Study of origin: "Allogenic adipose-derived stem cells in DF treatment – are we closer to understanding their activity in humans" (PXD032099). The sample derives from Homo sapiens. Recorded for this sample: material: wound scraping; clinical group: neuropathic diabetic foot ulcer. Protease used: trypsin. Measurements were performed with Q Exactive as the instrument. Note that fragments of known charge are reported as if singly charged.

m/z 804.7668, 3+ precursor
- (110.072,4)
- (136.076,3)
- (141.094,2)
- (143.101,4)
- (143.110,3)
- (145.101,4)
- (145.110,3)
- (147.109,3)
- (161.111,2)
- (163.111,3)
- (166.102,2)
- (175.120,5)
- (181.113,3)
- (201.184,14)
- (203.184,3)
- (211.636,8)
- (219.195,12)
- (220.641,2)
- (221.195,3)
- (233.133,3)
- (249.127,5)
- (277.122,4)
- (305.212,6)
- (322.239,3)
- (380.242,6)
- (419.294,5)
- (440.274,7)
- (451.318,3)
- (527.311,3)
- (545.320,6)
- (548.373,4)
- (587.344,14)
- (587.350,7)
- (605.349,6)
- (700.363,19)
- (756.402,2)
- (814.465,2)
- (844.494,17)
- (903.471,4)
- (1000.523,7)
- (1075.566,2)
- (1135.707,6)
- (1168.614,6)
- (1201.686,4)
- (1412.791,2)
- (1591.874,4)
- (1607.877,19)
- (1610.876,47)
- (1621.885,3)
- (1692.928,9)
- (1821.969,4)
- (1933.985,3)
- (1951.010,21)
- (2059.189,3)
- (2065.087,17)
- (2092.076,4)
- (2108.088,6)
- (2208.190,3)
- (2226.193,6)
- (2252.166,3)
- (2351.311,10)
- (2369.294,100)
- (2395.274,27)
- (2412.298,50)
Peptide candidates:
* [+304.2054]-REEAPSLRPAPPPISGGGYR with an M+1 precursor (0.80)
Fragment annotation: y1 175.120 | y9 903.471 | y10 1000.523 | y12 1168.614 | y16 1621.885 | y17 1692.928 | y18 1821.969 | y19 1951.010 | y19-NH3 1933.985 | imm(Y) 136.076 | intact tag 305.212